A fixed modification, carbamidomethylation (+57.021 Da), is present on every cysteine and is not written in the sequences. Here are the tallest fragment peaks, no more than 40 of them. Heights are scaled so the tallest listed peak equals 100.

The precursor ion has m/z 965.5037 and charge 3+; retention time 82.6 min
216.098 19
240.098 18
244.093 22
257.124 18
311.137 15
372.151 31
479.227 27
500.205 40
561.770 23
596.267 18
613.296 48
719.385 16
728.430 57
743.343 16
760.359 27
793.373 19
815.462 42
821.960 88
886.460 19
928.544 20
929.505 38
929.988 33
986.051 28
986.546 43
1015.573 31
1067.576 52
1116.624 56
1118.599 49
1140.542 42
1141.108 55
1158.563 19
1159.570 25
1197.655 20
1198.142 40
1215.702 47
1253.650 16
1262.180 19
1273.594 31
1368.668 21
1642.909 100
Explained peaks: 728.430 = y7, 815.462 = y8 +S, 928.544 = y9 +L, 1015.573 = y10 +S, 1116.624 = y11 +T, 1215.702 = y12 +V, 1642.909 = y17, 821.960 = y17++, 929.505 = y19++ +SQ, 986.051 = y20++ +I, 1067.576 = y21++ +Y, 1141.108 = y22++ +F, 1197.655 = y23++ +L, 244.093 = b2 +NE, 372.151 = b3 +Q, 500.205 = b4 +Q, 613.296 = b5 +L, 760.359 = b6 +F, 596.267 = b5-NH3, 743.343 = b6-NH3, 216.098 = a2, 257.124 = internal-QQ, 311.137 = internal-FY, 986.546 = y20++ iso1
Best hit: NEQQLFYISQPGSSVVTSLSPGEAVKK via the M+1 peak (prob. 90%)
PTMs: none; Formula: C128H205N33O43; Cleavages seen: 14 of 26; Source protein: Double-strand break repair protein MRE11 (MRE11, P49959); Neutral mass: 2893.489 Da (M+1 peak); Order not shown by the fragments: N1-E2, S9-Q10, P11-V15, P21-K27

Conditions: Sample from Homo sapiens. Sample details: strain: NB4; material: cells; medium: RPMI-1640; method: label-free nanoLC-MS/MS, Q Exactive, Top10 HCD. Digestion: trypsin. How were the ions fragmented? By HCD.